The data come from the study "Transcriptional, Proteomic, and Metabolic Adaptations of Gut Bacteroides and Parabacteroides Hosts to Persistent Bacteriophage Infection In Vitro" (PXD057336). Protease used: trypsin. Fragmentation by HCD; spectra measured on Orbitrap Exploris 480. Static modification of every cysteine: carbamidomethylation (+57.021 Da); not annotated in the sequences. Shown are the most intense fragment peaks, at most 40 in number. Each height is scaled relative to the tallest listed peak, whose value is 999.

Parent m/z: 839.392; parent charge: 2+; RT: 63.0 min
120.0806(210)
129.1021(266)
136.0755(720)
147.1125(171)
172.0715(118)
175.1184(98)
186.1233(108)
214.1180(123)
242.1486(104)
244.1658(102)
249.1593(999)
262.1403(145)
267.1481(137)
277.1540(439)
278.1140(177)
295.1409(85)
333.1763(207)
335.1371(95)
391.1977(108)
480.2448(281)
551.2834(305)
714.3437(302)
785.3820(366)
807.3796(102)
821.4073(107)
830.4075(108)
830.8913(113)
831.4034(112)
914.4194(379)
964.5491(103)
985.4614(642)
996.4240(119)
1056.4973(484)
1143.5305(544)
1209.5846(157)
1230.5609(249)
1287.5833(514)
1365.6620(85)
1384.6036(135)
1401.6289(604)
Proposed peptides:
* IYNGSSAAEAYAFADK (confidence 99%)
Mods: none
Elemental formula: C75H108N18O26
Monoisotopic mass: 1676.7682 Da
Share of listed intensity explained: 83%
Backbone bonds with an ion: 14 of 15
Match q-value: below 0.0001
Source protein: TonB-dependent receptor (DWX27_11325, A0AAQ0LNQ0)
Residues: 196-211
Species: Bacteroides intestinalis
Measured neutral mass: 1676.769 Da
Order not fixed by the main ion series: I1-Y2
Explained peaks:
  120.0806 immonium F
  129.1021 y1-H2O
  136.0755 immonium Y
  147.1125 y1
  172.0715 int(NG)
  249.1593 a2
  262.1403 y2
  277.1540 b2
  278.1140 int(YN)
  333.1763 y3
  335.1371 int(YNG)
  391.1977 b3
  480.2448 y4
  551.2834 y5
  714.3437 y6
  785.3820 y7
  914.4194 y8
  985.4614 y9
  1056.4973 y10
  1143.5305 y11
  1230.5609 y12
  1287.5833 y13
  1384.6036 y14-NH3
  1401.6289 y14